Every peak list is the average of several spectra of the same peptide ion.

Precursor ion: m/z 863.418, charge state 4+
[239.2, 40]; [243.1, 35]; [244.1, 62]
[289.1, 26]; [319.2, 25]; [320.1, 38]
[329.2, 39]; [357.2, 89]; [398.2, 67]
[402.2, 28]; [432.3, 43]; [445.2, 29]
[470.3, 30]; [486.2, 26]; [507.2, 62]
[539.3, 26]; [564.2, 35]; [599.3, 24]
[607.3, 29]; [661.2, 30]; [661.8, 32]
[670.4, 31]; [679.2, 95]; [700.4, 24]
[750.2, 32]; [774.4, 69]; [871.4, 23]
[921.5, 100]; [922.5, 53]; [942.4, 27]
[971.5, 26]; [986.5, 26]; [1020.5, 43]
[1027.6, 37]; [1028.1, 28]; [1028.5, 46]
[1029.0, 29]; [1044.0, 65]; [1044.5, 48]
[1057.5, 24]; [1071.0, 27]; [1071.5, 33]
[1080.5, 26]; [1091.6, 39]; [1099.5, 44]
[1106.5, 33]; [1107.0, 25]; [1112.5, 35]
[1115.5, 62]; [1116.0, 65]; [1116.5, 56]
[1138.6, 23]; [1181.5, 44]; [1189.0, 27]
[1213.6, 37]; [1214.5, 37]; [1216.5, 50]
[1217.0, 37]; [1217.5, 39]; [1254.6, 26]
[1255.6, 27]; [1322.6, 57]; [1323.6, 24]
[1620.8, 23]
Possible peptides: {"ALEANNGHDGTWIAHPGLADTAM[Oxidation]AVFNDILGSR": 0.70, "SLEANNGHDGTWIAHPGLADTAMAVFNDILGSR": 0.15}
Matched peaks, assuming the first: y3 = 319.2, y4 = 432.3, y7 = 774.4, y8 = 921.5, y9 = 1020.5, y10 = 1091.6, y25++ = 1322.6, b7 = 670.4, b11 = 1080.5, b17++ = 871.4, b21++ = 1071.5, b22++ = 1107.0, b24++ = 1216.5

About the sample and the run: Origin (species): Escherichia coli. Fragmentation mode: HCD. Fragment m/z values are accurate only to about 0.5.